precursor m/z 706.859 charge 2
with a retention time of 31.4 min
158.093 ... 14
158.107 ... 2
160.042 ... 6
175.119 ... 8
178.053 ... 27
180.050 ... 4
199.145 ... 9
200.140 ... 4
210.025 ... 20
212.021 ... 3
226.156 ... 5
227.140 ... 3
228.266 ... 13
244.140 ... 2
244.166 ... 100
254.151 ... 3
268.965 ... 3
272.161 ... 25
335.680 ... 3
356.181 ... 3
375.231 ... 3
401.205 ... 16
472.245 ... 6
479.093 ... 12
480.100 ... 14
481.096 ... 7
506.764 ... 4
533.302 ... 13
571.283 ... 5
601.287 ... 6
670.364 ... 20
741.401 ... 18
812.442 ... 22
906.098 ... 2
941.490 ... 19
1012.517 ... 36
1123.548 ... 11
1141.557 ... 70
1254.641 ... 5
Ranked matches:
  (cam)-TIEAEAAHGTVTR (75%)
Measured neutral mass: 1411.703 Da
Labelled peaks: [(158.093, "y1-NH3+"), (175.119, "y1+"), (244.166, "a2+"), (254.151, "b2-H2O+"), (272.161, "b2+"), (335.680, "y6++"), (375.231, "y3+"), (401.205, "b3+"), (472.245, "b4+"), (506.764, "y10++"), (533.302, "y5+"), (571.283, "y11++"), (601.287, "b5+"), (670.364, "y6+"), (741.401, "y7+"), (812.442, "y8+"), (941.490, "y9+"), (1012.517, "y10+"), (1123.548, "y11-H2O+"), (1141.557, "y11+"), (1254.641, "y12+")]

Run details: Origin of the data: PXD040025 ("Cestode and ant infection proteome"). The sample derives from Temnothorax nylanderi. Digest: trypsin. For these measurements the instrument was Q Exactive HF and fragmentation was done by HCD.